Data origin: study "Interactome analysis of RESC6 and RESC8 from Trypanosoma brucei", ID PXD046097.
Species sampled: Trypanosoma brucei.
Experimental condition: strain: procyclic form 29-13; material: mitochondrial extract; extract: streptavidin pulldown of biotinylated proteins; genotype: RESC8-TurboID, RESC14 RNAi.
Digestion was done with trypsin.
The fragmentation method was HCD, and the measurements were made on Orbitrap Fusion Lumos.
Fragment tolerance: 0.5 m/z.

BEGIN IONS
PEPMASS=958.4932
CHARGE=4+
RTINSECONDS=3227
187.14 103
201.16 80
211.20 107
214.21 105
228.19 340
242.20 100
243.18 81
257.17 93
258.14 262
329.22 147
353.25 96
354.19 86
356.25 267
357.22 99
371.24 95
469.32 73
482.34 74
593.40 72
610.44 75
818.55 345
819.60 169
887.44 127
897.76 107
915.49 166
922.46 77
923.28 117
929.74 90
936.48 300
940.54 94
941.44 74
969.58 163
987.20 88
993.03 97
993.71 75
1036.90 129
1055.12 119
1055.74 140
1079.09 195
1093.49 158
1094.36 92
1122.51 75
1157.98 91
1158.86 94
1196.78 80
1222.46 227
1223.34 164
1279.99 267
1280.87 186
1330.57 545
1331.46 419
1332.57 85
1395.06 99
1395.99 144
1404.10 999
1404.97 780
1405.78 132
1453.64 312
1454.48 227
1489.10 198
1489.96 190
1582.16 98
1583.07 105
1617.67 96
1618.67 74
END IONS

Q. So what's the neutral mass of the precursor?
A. 3829.944 Da; that is (m/z − 1.00728) times 4.

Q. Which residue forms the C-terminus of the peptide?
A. Arginine (R)

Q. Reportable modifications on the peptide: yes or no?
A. Yes. What should be reported: carbamidomethylation on C24.

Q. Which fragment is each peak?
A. 593.40 y5, 818.55 y7 +PK, 610.44 y10++ +C(cam)LK, 922.46 y15++, 987.20 y16++ +E, 1036.90 y17++ +V, 1093.49 y18++ +L, 1157.98 y19++ +E, 1222.46 y20++ +E, 1279.99 y21++ +D, 1330.57 y22++ +T, 887.44 y22+++, 1404.10 y23++ +F, 936.48 y23+++, 1453.64 y24++ +V, 969.58 y24+++, 1489.10 y25++ +A, 993.03 y25+++, 1582.16 y27++ +GE, 1055.12 y27+++, 1617.67 y28++ +A, 228.19 b2 +VQ, 356.25 b3 +Q, 469.32 b4 +L, 258.14 y2-H2O, 211.20 b2-NH3, 819.60 y7 isotope

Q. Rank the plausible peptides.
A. VQQLEAGEAVFTDEELVERPEELC(cam)LKPKPYGTR [99%]

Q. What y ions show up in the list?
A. y5, y7, y10, y15, y16, y17, y18, y19, y20, y21, y22, y23, y24, y25, y27 and y28.

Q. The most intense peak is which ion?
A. m/z 1404.10: y23++, the last 23 residues (FTDEELVERPEELCLKPKPYGTR), charge 2+.